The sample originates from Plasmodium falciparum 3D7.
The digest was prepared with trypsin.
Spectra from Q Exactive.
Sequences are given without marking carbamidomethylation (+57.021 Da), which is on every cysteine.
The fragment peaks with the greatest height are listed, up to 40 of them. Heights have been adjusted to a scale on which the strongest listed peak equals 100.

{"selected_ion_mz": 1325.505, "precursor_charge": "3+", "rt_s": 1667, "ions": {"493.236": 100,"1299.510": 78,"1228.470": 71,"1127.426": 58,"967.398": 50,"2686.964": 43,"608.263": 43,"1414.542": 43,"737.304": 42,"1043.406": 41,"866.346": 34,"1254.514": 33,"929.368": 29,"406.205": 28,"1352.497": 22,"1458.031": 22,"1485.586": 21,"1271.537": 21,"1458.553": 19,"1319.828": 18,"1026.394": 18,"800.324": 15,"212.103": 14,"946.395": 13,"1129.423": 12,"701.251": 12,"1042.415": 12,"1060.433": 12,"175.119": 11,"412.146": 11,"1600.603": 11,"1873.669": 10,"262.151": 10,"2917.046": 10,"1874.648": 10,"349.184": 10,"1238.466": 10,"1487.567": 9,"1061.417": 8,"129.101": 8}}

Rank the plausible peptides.
QEGDKCVENPNPTCNENNGGCDADATCTEEDSGSSR, probability 99%

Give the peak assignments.
y5 (493.236), y12 (1299.510), y11 (1228.470), y10 (1127.426), y9 (967.398), y25-NH3 (2686.964), y6 (608.263), y13 (1414.542), y7 (737.304), b9-NH3 (1043.406), y8 (866.346), b11-NH3 (1254.514), b8-NH3 (929.368), y4 (406.205), y25++ (1352.497), y27++ (1458.031), y14 (1485.586), b11 (1271.537), precursor-NH3+++ (1319.828), b7-NH3 (800.324), int. NP (212.103), b8 (946.395), b6-NH3 (701.251), b9-H2O (1042.415), b9 (1060.433), y1 (175.119), b4-H2O (412.146), y15 (1600.603), y2 (262.151), y18 (1874.648), y3 (349.184)

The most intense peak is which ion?
The peak at m/z 493.236 is assigned to y5, which represents the last 5 residues (SGSSR), charge 1+.

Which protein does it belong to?
Merozoite surface protein 1 (MSP1, Q8I0U8), residues 1642 to 1677.